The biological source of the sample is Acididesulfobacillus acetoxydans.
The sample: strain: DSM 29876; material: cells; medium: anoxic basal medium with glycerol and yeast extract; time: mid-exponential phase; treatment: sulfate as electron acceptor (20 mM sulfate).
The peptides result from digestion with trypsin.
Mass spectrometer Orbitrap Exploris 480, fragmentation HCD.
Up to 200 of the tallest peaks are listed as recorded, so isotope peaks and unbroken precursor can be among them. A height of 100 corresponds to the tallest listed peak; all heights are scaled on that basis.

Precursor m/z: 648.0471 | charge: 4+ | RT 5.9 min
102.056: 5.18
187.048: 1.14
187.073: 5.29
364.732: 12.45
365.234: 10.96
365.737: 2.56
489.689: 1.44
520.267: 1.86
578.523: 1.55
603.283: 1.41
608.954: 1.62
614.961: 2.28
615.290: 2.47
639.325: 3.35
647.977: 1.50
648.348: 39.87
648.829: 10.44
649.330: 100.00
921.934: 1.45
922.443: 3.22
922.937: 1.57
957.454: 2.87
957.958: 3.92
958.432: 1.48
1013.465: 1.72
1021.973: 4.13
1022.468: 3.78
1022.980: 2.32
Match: EGKGKNAPESGKAETDDGAAEPTSGEG (0.60); else another sequence or form (0.40)
Neutral mass: 2588.159 Da
Peak annotations:
ion	m/z
a1+	102.06
b2+	187.07
b19+++	614.96
b19+++ M+1	615.29
b19++	921.93
b20++	957.45
b20++ M+1	957.96
b21-NH3++	1013.47
b21++	1021.97
b21++ M+1	1022.47